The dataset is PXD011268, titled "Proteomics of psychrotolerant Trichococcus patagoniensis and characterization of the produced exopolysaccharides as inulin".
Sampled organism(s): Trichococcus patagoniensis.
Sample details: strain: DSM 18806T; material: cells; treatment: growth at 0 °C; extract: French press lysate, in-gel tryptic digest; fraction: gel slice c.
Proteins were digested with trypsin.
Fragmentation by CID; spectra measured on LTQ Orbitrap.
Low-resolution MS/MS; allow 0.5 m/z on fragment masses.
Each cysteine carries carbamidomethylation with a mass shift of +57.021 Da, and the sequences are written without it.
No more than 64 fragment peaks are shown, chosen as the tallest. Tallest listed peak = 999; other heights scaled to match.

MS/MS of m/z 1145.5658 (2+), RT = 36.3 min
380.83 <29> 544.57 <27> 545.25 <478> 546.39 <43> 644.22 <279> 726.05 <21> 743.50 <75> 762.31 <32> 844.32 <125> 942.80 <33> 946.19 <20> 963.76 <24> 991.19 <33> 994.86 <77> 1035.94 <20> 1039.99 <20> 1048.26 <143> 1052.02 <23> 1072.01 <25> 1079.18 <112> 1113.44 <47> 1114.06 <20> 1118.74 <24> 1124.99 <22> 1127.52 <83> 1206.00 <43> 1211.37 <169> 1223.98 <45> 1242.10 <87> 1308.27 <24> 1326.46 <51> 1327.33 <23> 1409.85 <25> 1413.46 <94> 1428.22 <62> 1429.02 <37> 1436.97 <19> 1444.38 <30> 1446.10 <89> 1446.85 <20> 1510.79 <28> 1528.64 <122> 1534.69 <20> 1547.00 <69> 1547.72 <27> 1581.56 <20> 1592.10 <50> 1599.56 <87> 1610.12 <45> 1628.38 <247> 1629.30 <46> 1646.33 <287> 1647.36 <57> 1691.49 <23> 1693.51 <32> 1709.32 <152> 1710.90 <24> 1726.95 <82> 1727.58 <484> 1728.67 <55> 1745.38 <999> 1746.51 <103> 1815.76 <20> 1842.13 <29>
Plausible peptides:
  STISSSQADSDYGFTVVPTSLK, probability 0.99
Modified residues: none
Molecular formula: C99H156N24O38
Cleavages seen: 12 of 21
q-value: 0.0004
From protein: Nucleotidyltransferase-like protein (C8U37_11127, A0A2T5IJF3)
Position in protein: 105-126
Taxon: Trichococcus patagoniensis
Order not shown by the fragments: S1-I3, T15-V16, P18-K22
What each peak is: 545.25 y5, 546.39 y5 isotope, 644.22 y6, 726.05 y7-NH3, 762.31 b8, 844.32 y8, 946.19 b10-H2O, 991.19 y9, 994.86 y19 2+, 1048.26 y10, 1079.18 b11, 1211.37 y11, 1242.10 b12, 1326.46 y12, 1327.33 y12 isotope, 1413.46 y13, 1428.22 b14-H2O, 1528.64 y14, 1581.56 y15-H2O, 1599.56 y15, 1628.38 b16-H2O, 1646.33 b16, 1647.36 b16 isotope, 1727.58 y16, 1728.67 y16 isotope, 1745.38 b17, 1746.51 b17 isotope